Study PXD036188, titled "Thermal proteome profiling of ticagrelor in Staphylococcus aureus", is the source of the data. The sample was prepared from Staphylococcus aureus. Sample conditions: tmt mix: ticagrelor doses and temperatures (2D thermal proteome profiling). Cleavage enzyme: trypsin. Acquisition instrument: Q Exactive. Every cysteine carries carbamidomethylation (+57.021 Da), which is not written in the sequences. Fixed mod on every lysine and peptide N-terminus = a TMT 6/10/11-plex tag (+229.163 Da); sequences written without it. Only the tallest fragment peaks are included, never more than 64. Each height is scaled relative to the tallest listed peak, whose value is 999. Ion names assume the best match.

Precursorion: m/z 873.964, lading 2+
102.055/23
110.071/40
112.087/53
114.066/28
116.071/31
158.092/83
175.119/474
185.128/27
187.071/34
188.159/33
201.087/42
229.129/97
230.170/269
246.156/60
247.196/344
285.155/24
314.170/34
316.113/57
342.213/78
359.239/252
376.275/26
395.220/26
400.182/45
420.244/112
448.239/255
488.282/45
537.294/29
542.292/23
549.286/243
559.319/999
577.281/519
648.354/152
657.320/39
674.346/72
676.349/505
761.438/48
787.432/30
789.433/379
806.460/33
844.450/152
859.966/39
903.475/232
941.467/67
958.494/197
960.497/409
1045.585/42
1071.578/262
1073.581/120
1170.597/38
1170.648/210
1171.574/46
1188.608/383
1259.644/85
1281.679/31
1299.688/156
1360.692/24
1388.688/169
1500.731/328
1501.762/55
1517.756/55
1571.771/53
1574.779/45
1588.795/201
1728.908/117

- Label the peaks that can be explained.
  immonium E	102.055
immonium R-NH3	112.087
y1-NH3+	158.092
y1+	175.119
internal LA	185.128
internal DA	187.071
internal AE	201.087
y2-NH3+	229.129
tag ion	230.170
y2+	246.156
internal LNG	285.155
internal AEL	314.170
internal DAE	316.113
y3-NH3+	342.213
y3+	359.239
internal NGID	400.182
a1+	420.244
b1+	448.239
y4+	488.282
y5-NH3+	542.292
a2+	549.286
y5+	559.319
b2+	577.281
a3+	648.354
y6-NH3+	657.320
y6+	674.346
b3+	676.349
a4+	761.438
y7+	787.432
b4+	789.433
y8+	844.450
b5+	903.475
y9-NH3+	941.467
y9+	958.494
b6+	960.497
a7+	1045.585
y10+	1071.578
b7+	1073.581
b8-H2O+	1170.597
y11+	1170.648
b8-NH3+	1171.574
b8+	1188.608
b9+	1259.644
y12-H2O+	1281.679
y12+	1299.688
a10+	1360.692
b10+	1388.688
b11+	1501.762

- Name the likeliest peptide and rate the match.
  1. W(diox)EVLNGIDAELAR (90%)

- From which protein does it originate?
  Radical SAM core domain-containing protein (EP54_09050, A0A2C9TUY4), residues 290 to 302 (shared; other genes: 8).

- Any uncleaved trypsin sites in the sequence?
  None present.

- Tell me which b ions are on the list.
  b1, b2, b3, b4, b5, b6, b7, b8, b9, b10 and b11.

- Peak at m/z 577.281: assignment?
  That's b2+ at m/z 577.281, in other words the first 2 residues (WE), charge 1+.